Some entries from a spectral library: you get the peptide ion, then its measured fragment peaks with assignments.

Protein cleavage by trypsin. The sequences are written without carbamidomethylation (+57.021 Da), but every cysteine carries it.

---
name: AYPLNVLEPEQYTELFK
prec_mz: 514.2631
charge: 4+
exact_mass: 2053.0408
mass_to_charge: [84.090, 86.097, 136.071, 199.101, 207.098, 207.109, 208.109, 209.094, 211.140, 227.098, 235.102, 243.124, 294.175, 310.157, 325.176, 338.153, 344.184, 355.158, 394.162, 396.245, 406.239, 407.247, 407.269, 424.243, 424.260, 478.209, 520.297, 536.298, 536.313, 559.296, 568.781, 569.266, 577.787, 601.253, 606.295, 637.353, 658.365, 666.383, 698.379, 730.316, 783.420, 800.414, 801.435, 805.453, 861.411, 910.479, 911.443, 928.510, 929.484, 1022.466, 1023.527, 1057.542, 1154.578, 1155.614]
abundance: [15, 29, 62, 22, 29, 100, 11, 22, 25, 40, 29, 22, 38, 18, 99, 15, 18, 62, 14, 22, 14, 22, 26, 33, 58, 14, 18, 51, 22, 22, 22, 23, 32, 22, 15, 44, 40, 24, 11, 15, 11, 55, 33, 11, 11, 15, 30, 26, 15, 11, 12, 11, 29, 15]
assignment: [null, "immonium L/I", null, null, null, "a2", "a2 iso1", null, null, null, "b2", null, "y2", null, null, null, "TEL internal", "PEQ internal", "YTE internal", null, null, null, "y3", null, "PLNV internal", null, null, null, "y4", "b5", "y9-H2O^2+", "y9-NH3^2+", "y9^2+", null, null, "y5", "b6", "PLNVLE internal", null, null, "y6-NH3", "y6", null, null, null, "y15^2+", "y7-NH3", "y7", null, null, null, "y8", "y9", null]
Probability: 99%

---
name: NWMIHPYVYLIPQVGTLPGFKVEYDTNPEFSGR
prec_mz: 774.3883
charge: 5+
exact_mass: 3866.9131
mass_to_charge: [86.094, 87.059, 89.057, 120.075, 133.085, 136.072, 147.100, 175.097, 198.115, 199.115, 226.104, 226.116, 229.111, 240.139, 256.107, 284.106, 298.135, 301.123, 302.147, 319.170, 325.186, 346.671, 353.210, 354.202, 360.193, 369.170, 374.165, 382.183, 401.193, 430.250, 448.231, 465.245, 466.240, 503.297, 511.293, 512.289, 524.234, 538.236, 539.207, 574.340, 578.338, 584.278, 595.297, 630.361, 633.295, 644.261, 647.252, 648.322, 654.328, 664.305, 671.289, 673.411, 682.332, 692.338, 693.324, 693.360, 716.374, 745.414, 759.396, 800.473, 802.439, 806.404, 808.411, 821.449, 834.361, 850.429, 872.492, 883.542, 897.422, 907.446, 913.418, 913.560, 921.938, 922.476, 936.451, 937.472, 942.416, 1013.554, 1035.497, 1041.508, 1090.521, 1131.583, 1151.526, 1152.569, 1185.533, 1204.542, 1205.636, 1206.612, 1314.542, 1314.622, 1315.572, 1317.641, 1317.687, 1317.730, 1349.603, 1413.662, 1414.637, 1430.742, 1431.717, 1431.792]
abundance: [40, 9, 14, 11, 10, 14, 10, 12, 14, 12, 13, 45, 12, 15, 9, 9, 9, 12, 12, 23, 16, 16, 15, 9, 12, 9, 9, 9, 9, 28, 16, 23, 54, 9, 12, 11, 17, 12, 10, 10, 14, 11, 33, 12, 12, 12, 9, 9, 21, 10, 10, 17, 20, 100, 23, 17, 10, 9, 17, 26, 13, 9, 9, 29, 23, 12, 14, 26, 10, 33, 12, 14, 19, 21, 9, 9, 15, 12, 10, 51, 13, 19, 12, 16, 25, 35, 14, 15, 15, 14, 22, 44, 14, 12, 10, 23, 12, 23, 19, 12]
assignment: ["immonium L/I", null, null, null, null, null, null, null, null, null, null, null, null, null, null, "b2-NH3", "y5^2+", "b2", "y3-NH3", "y3", "PQV internal", "y6^2+", null, null, "PYV internal", null, null, null, null, "PGFK internal", "y4-H2O", null, "y4", null, null, null, null, null, null, null, null, "y10-H2O^2+", "y5", null, null, null, null, null, "a5", "b5-H2O", null, null, "b5", "y6", null, null, null, null, null, null, null, "y7", null, null, null, null, null, null, null, "y8", "y16-NH3^2+", null, "y16^2+", null, null, null, "b7", "b17^2+", null, "b8", null, null, null, null, "y10", "b9", null, null, "y11", null, null, "b10", null, null, null, "y12", null, "b11", null, null]
Probability: 99%

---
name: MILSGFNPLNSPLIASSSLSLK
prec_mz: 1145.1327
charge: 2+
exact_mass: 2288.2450
mass_to_charge: [183.146, 217.130, 240.126, 245.124, 251.126, 258.152, 282.106, 298.166, 320.137, 325.179, 347.176, 347.223, 378.195, 412.209, 437.254, 457.215, 460.308, 486.211, 491.247, 502.248, 508.261, 554.261, 593.264, 622.331, 639.353, 640.287, 649.337, 656.365, 701.342, 712.348, 718.404, 721.417, 729.321, 790.395, 791.442, 792.458, 811.473, 830.458, 905.537, 932.503, 1024.546, 1097.516, 1115.620, 1115.695, 1116.648, 1116.717, 1202.678, 1202.747, 1316.759, 1317.549, 1382.556, 1429.846, 1479.826, 1494.857, 1526.878]
abundance: [20, 28, 20, 40, 28, 26, 20, 41, 26, 22, 42, 48, 22, 26, 22, 22, 33, 22, 26, 33, 53, 26, 22, 28, 26, 28, 22, 26, 20, 20, 28, 68, 22, 20, 22, 100, 20, 20, 54, 23, 20, 48, 20, 59, 30, 33, 60, 26, 55, 13, 13, 20, 20, 15, 26]
assignment: [null, "a2", null, "b2", null, null, null, null, null, null, null, "y3", null, null, null, null, "y4", null, null, null, null, null, null, null, null, null, "b6", null, null, null, null, "y7", null, null, null, "y8", null, null, "y9", null, null, null, null, "y11", null, "y11 iso1", "y12", null, "y13", null, null, "y14", "b14-H2O", null, "y15"]
Probability: 99%

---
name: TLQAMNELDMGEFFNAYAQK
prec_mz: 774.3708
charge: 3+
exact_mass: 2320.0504
mass_to_charge: [84.042, 86.089, 86.100, 102.060, 104.048, 120.079, 129.096, 159.085, 187.080, 187.137, 201.116, 211.130, 215.134, 216.107, 229.115, 235.098, 243.131, 244.091, 244.105, 244.128, 258.138, 262.102, 274.116, 274.185, 340.152, 346.194, 346.215, 349.143, 371.205, 400.160, 414.237, 418.162, 426.194, 429.152, 431.231, 444.162, 446.162, 468.186, 468.239, 478.203, 509.268, 528.249, 550.270, 563.270, 564.197, 580.306, 583.268, 598.250, 598.777, 611.278, 615.302, 621.305, 666.286, 673.393, 674.286, 679.308, 694.333, 694.367, 695.351, 705.329, 713.258, 714.377, 778.363, 784.324, 788.376, 802.350, 809.420, 827.454, 841.404, 841.450, 848.380, 848.908, 883.539, 883.555, 891.484, 892.450, 901.446, 912.370, 952.390, 953.356, 955.355, 956.504, 970.386, 988.461, 988.497, 1020.530, 1035.952, 1066.452, 1083.469, 1083.473, 1133.587, 1157.553, 1174.596, 1175.544, 1270.579, 1341.647, 1401.710, 1420.661, 1422.654, 1470.650]
abundance: [34, 34, 59, 28, 30, 69, 22, 51, 25, 46, 38, 30, 64, 26, 30, 21, 25, 51, 34, 25, 35, 34, 25, 23, 34, 46, 47, 32, 25, 28, 51, 51, 25, 25, 31, 31, 73, 25, 25, 23, 51, 38, 25, 25, 22, 93, 35, 31, 22, 34, 72, 22, 23, 47, 25, 52, 100, 51, 22, 22, 27, 38, 64, 38, 51, 30, 22, 63, 69, 34, 40, 39, 73, 24, 22, 50, 29, 31, 22, 52, 26, 35, 60, 26, 89, 29, 23, 34, 51, 46, 31, 31, 59, 38, 35, 32, 22, 40, 35, 27]
assignment: ["immonium E-H2O", null, "immonium L/I", null, null, "immonium F", null, null, null, "a2", null, null, "b2", null, null, null, null, null, null, null, "y2-NH3", null, null, null, null, null, "y3", null, null, null, "b4", null, null, null, null, null, null, null, null, null, "y4", "b5-NH3", "y9-H2O^2+", "y5-NH3", null, "y5", null, null, null, null, null, null, null, null, null, null, null, "y6", null, null, null, null, null, null, "b7", null, null, null, "y7", null, null, null, null, null, null, null, "b8", null, null, null, null, null, null, null, "y8", null, null, null, null, null, null, "y10-NH3", "y10", null, null, null, null, "y12", null, null]
Probability: 90%